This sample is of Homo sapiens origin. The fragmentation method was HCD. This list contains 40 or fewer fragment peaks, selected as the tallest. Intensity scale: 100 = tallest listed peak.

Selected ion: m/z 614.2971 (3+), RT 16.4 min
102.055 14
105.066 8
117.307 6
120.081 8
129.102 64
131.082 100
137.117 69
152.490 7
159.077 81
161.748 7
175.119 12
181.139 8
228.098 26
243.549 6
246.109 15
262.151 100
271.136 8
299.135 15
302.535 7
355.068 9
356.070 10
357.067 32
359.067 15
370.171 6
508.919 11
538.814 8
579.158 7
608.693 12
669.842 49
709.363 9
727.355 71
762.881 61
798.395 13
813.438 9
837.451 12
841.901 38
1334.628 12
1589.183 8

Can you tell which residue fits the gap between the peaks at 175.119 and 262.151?
The spacing comes out at 87.032. That corresponds to serine (S), residue mass 87.032.

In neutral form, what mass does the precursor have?
1839.869 Da. Working: subtract the proton mass 1.00728 from the m/z, then multiply by 3.

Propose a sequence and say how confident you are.
SASAAN[+0.9840]GNDSKKFKGDSR [99%]

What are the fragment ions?
| m/z | ion |
|---|---|
| 175.119 | y1 +R |
| 262.151 | y2 +S |
| 709.363 | y6 |
| 837.451 | y7 +K |
| 669.842 | y12²⁺ |
| 727.355 | y13²⁺ +N[+0.9840] |
| 762.881 | y14²⁺ +A |
| 798.395 | y15²⁺ +A |
| 841.901 | y16²⁺ +S |
| 159.077 | b2 +SA |
| 246.109 | b3 +S |
| 228.098 | b3-H2O |
| 299.135 | b4-H2O |
| 370.171 | b5-H2O |
| 131.082 | a2 |
| 120.081 | immonium F |

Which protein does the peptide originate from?
Polypyrimidine tract-binding protein 1 (PTBP1, P26599), residues 35 to 52.